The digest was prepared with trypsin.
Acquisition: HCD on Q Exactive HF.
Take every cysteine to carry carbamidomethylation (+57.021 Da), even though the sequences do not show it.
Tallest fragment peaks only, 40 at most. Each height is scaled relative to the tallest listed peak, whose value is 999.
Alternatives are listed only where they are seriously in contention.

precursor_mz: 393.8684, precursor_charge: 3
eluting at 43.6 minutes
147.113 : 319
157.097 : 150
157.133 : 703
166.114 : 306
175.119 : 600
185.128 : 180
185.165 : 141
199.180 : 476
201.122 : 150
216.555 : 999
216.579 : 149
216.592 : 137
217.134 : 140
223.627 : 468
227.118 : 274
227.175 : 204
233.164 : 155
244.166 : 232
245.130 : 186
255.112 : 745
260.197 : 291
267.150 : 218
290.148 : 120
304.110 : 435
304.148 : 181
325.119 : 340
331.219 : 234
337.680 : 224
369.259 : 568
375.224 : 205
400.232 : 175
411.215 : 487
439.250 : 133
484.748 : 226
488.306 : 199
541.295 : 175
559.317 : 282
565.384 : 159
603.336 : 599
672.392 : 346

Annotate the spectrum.
y1 (175.119) | y6(2+) (411.215) | y3(2+) (223.627) | y2(2+) (166.114) | y2 (331.219) | y7(2+) (484.748) | y5(2+) (337.680)

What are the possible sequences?
NPFFLDDRR - 99%

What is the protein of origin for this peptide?
Acid ceramidase (ASAH1, Q17QB3), residues 326 to 334.

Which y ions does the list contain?
y1, y2, y3, y5, y6 and y7.

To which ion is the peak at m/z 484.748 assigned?
The ion y7(2+) accounts for m/z 484.748: the last 7 residues (FFLDDRR), charge 2+.

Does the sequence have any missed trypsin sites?
The enzyme failed to cut after R8, giving a count of 1.